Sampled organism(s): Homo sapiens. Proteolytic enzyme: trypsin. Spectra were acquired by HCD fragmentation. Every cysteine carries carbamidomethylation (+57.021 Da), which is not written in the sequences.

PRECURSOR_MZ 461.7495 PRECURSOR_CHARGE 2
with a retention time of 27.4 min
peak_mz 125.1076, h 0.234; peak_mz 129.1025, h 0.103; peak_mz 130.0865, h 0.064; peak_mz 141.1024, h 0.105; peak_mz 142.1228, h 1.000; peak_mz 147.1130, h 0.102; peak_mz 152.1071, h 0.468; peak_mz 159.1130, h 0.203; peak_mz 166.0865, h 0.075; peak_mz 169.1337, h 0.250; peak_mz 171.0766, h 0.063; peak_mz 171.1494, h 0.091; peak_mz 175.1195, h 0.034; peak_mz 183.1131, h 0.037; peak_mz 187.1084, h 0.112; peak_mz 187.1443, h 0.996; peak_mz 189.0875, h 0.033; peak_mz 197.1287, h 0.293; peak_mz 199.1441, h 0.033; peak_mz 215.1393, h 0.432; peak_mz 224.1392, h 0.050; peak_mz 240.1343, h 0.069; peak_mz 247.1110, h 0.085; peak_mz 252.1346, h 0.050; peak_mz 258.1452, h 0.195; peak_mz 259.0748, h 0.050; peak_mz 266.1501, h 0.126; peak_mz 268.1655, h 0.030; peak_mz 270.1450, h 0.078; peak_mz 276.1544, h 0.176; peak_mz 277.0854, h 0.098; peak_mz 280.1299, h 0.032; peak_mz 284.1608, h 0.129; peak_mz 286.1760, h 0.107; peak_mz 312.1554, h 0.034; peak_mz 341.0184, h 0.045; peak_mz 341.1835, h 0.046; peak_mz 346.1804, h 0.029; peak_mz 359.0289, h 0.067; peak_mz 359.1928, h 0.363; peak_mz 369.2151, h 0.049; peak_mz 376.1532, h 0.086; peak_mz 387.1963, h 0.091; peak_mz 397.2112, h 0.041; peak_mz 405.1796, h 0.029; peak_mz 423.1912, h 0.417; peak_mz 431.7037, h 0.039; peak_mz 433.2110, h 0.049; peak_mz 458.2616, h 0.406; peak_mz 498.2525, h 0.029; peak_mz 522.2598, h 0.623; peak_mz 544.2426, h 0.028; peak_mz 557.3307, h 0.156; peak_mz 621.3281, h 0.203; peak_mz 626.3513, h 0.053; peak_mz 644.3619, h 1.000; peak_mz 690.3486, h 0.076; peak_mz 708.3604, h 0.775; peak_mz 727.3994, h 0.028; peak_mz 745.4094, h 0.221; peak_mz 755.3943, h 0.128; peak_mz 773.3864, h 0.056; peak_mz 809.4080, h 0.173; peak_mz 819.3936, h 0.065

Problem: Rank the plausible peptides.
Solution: LTSVVM[+15.9949]EK
Assignment confidence: almost certain
Could also be: n/a

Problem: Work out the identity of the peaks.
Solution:
129.1025,y1-H2O
130.0865,y1-NH3
147.1130,y1
159.1130,SV-CO internal
171.0766,TS-H2O internal
171.1494,VV-CO internal
187.1084,SV internal
187.1443,a2
189.0875,TS internal
197.1287,b2-H2O
199.1441,VV internal
215.1393,b2
247.1110,VM[+15.9949] internal
258.1452,y2-H2O
259.0748,M[+15.9949]E-H2O internal
268.1655,SVV-H2O internal
276.1544,y2
277.0854,M[+15.9949]E internal
284.1608,b3-H2O
286.1760,SVV internal
346.1804,VVM[+15.9949] internal
359.1928,y3-CH4SO
376.1532,VM[+15.9949]E internal
405.1796,y3-H2O
423.1912,y3
433.2110,SVVM[+15.9949] internal
458.2616,y4-CH4SO
522.2598,y4
557.3307,y5-CH4SO
621.3281,y5
644.3619,y6-CH4SO
690.3486,y6-H2O
708.3604,y6
745.4094,y7-CH4SO
809.4080,y7